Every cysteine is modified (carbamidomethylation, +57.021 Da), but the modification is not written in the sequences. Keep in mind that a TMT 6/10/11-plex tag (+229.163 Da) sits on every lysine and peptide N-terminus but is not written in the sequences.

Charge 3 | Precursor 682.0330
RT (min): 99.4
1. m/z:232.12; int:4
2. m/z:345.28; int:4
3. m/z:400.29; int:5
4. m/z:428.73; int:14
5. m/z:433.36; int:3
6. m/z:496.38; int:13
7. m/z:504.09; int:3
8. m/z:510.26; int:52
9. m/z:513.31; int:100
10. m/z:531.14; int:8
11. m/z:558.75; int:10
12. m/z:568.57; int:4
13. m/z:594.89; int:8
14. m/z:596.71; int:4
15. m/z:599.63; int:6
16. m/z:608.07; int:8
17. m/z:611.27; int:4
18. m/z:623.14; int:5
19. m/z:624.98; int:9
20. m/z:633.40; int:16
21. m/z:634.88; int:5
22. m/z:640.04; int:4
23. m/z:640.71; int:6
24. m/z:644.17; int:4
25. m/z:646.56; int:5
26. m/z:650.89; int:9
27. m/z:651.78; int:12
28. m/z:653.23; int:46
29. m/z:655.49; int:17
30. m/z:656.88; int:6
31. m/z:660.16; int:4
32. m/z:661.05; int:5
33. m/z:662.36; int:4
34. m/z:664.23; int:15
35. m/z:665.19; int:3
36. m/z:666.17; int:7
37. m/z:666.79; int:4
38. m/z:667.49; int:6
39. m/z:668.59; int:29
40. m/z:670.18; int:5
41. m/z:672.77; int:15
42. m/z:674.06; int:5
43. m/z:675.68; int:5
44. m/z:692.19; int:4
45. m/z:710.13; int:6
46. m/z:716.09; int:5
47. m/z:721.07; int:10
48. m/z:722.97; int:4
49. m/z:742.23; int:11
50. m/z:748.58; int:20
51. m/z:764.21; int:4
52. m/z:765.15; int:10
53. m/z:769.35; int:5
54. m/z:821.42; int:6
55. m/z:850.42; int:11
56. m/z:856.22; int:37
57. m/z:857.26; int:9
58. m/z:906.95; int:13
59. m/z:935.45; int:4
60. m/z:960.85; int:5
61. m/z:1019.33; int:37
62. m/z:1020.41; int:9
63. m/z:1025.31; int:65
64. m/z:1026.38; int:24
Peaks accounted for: 531.14 y4; 765.15 y6; 1025.31 y8; 513.31 y8 2+; 623.14 y10 2+; 651.78 y11 2+; 742.23 b5; 856.22 b7; 428.73 b7 2+; 1019.33 b8; 510.26 b8 2+; 558.75 b9 2+; 850.42 b13 2+; 906.95 b14 2+; 935.45 b15 2+; 660.16 y5-H2O; 653.23 b4-H2O; 857.26 b7 M+1; 1020.41 b8 M+1; 1026.38 y8 M+1
Sequence: LLNTAGGYPYSFWIGR, 0.99
Modified residues: only the fixed ones | Molecular formula: C95[13C]4H143N22[15N]O24 | Explained intensity: 60% | Bonds covered: 10 of 15 | Protein: Contactin-associated protein 1 (Cntnap1, O54991) | Protein positions: 683-698 | Species: Mus musculus | Observed mass: 2043.077 Da | Order not shown by the fragments: L1-A5, S11-F12

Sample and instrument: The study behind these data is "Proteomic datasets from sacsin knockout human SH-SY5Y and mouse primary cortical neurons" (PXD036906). Taxon: Mus musculus. Protein cleavage by trypsin. Tandem mass spectra were obtained by CID. Fragment masses are of low resolution, good to about 0.5 m/z.